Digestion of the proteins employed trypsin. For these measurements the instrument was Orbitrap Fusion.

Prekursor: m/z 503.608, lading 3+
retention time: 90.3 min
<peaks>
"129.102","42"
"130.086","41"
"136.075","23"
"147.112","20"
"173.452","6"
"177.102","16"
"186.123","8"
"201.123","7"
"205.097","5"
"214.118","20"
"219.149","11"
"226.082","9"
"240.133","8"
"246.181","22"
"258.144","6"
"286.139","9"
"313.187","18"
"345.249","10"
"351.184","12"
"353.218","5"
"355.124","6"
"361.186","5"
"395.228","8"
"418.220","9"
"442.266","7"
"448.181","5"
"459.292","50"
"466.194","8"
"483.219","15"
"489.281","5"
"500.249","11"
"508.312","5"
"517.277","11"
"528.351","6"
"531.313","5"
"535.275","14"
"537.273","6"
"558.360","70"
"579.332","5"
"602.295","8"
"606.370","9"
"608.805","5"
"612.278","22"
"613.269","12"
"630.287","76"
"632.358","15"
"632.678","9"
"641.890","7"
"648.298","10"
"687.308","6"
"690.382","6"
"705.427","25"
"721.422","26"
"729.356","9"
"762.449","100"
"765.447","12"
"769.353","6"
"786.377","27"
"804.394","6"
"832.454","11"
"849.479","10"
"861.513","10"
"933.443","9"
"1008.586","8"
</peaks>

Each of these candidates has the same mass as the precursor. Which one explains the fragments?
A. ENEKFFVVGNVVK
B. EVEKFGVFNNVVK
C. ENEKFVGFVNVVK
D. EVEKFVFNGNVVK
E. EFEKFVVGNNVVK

Select C (ENEKFVGFVNVVK).

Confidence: 0.99
Labelled peaks: y7 762.449 | b5-H2O 630.287 | y5 558.360 | y4 459.292 | y1-H2O 129.102 | y1-NH3 130.086 | b7-H2O 786.377 | y6 705.427 | y2 246.181 | y1 147.112 | int. VN 214.118 | int. VNV 313.187 | int. GF-CO 177.102 | b4-H2O 483.219 | y3 345.249 | b5 648.298 | y8 861.513 | b2-H2O 226.082 | b6-H2O 729.356 | b8-H2O 933.443 | y9 1008.586 | int. VN-CO 186.123 | int. EK-H2O 240.133 | y4-NH3 442.266 | b3-H2O 355.124 | y12(2+) 690.382 | b7 804.394 | int. EK 258.144 | int. GF 205.097 | int. FVN 361.186 | y6(2+) 353.218